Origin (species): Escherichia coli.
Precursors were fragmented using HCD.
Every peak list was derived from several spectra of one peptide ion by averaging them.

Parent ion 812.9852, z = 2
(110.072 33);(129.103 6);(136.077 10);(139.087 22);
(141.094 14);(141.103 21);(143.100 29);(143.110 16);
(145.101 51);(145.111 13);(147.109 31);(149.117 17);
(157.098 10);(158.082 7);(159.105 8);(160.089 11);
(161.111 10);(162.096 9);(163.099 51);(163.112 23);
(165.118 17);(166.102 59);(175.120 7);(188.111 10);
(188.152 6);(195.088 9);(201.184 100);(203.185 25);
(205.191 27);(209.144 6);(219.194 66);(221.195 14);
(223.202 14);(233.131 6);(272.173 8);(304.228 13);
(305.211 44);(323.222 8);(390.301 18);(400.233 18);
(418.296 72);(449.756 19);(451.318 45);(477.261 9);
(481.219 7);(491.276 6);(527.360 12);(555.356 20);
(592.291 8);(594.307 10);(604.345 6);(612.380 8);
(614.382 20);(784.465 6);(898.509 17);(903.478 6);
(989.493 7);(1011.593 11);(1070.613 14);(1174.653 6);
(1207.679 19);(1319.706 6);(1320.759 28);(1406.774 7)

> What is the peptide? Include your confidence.
* [+304.2054]-IHGTANIYK[+304.2054], probability 99%

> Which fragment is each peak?
y_1+ = 451.318 | y_2+ = 614.382 | y_7+ = 1070.613 | y_8+ = 1207.679 | y_8++ = 604.345 | b_1+ = 418.296 | b_2+ = 555.356 | b_3+ = 612.380 | b_5+ = 784.465 | b_6+ = 898.509 | b_6++ = 449.756 | b_7+ = 1011.593 | b_8+ = 1174.653 | a_1+ = 390.301 | a_2+ = 527.360 | imm. H = 110.072 | imm. Y = 136.077 | tag ion = 305.211

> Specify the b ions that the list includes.
b1, b2, b3, b5, b6, b7 and b8.

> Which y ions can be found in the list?
y1, y2, y7 and y8.

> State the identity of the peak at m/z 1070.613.
Peak m/z 1070.613 -> y_7+: the last 7 residues (GTANIYK), charge 1+.